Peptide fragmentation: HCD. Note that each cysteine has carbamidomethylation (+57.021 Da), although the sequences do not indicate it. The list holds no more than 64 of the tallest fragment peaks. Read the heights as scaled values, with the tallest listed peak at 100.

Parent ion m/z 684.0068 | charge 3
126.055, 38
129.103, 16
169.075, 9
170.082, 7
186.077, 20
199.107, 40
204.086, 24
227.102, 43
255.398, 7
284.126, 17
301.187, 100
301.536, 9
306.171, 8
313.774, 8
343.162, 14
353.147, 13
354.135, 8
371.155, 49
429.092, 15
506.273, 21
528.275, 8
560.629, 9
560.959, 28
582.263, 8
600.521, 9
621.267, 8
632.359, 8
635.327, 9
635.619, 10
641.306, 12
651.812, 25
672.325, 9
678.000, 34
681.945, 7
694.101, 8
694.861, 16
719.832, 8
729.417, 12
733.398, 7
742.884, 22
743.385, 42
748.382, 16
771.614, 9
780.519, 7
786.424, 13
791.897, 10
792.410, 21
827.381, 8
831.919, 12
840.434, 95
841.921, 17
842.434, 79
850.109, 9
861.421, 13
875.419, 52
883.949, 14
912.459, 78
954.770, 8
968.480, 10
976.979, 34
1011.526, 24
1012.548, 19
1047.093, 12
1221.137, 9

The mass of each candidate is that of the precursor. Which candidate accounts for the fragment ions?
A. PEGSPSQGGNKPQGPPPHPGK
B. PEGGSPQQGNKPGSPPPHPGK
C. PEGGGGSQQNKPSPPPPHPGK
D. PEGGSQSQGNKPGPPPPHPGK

Choice A, PEGSPSQGGNKPQGPPPHPGK. The counts of b and y ions that match are 15 for A, 10 for B, 9 for C and 9 for D.

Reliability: very high, 99%
Annotated peaks:
ion	m/z
y1-H2O+	129.103
a2+	199.107
b2+	227.102
b3+	284.126
y3+	301.187
a4+	343.162
b4-H2O+	353.147
b4+	371.155
y10++	506.273
y6+	632.359
prec-H2O+++	678.000
y15++	748.382
y8+	786.424
y16++	791.897
y17-NH3++	831.919
y17++	840.434
b18++	875.419
y18++	883.949
y19++	912.459
y20++	976.979
y10+	1011.526